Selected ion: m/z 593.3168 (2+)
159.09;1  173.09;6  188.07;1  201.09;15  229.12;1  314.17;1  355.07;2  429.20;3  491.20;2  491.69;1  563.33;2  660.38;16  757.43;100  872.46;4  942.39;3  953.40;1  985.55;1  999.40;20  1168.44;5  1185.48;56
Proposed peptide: AELDPPGARFL, probability 0.99
Calculated monoisotopic mass: 1184.6190 Da | Share of listed intensity explained: 62% | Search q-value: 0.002 | Protein: Puratrophin-1 (PLEKHG4, Q58EX7) | Position in protein: 522-532 | Species: Homo sapiens | Neutral mass: 1184.619 Da | Residues the ladder does not order: A1-E2, G7-L11
Labelled peaks: y5 at 563.33, y6 +P at 660.38, y7 +P at 757.43, y8 +D at 872.46, y9 +L at 985.55, b2 +AE at 201.09, b3 +L at 314.17, b4 +D at 429.20, a2 at 173.09, internal-LD at 229.12

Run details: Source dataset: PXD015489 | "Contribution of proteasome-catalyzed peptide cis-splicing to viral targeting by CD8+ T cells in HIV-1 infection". Species sampled: Homo sapiens. Sample details: strain: C8166; material: T cell line cells; treatment: HIV-1 IIIB infection; extract: HLA class I-bound peptides (W6/32 immunoprecipitation). Sample preparation did not include digestion with a protease. Measured on Orbitrap Fusion Lumos.